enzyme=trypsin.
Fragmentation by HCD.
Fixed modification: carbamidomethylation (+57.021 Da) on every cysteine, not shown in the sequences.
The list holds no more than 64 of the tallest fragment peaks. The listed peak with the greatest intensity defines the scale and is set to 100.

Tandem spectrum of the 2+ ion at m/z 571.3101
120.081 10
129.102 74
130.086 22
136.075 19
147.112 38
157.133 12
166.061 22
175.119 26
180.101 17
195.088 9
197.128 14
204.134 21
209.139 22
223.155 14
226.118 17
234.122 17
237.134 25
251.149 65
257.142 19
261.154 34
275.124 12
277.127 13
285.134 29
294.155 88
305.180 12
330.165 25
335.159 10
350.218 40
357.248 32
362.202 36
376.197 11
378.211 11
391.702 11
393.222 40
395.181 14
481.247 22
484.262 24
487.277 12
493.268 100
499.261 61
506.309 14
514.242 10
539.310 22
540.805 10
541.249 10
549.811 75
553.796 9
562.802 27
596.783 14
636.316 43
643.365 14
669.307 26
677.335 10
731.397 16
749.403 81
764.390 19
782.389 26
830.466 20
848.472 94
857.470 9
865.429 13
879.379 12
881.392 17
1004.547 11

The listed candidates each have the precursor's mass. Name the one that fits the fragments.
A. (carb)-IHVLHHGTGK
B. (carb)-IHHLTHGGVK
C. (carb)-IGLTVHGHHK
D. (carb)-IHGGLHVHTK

A, i.e. (carb)-IHVLHHGTGK. b and y ions matched: 13 for A, 5 for B, 2 for C and 4 for D.

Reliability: 0.90
Marked peaks: 493.268: y9²⁺; 848.472: y8; 294.155: b2; 749.403: y7; 129.102: a1; 251.149: int. LH; 499.261: y5; 636.316: y6; 350.218: int. HVL; 393.222: b3; 147.112: y1; 362.202: y4; 562.802: precursor-NH3²⁺; 237.134: int. HV; 484.262: y9-H2O²⁺; 481.247: y5-H2O; 209.139: int. HV-CO; 130.086: y1-NH3; 204.134: y2; 830.466: y8-H2O; 731.397: y7-H2O; 223.155: int. LH-CO; 506.309: b4; 643.365: b5; 275.124: int. HH; 487.277: int. HVLH; 305.180: y3; 195.088: int. HG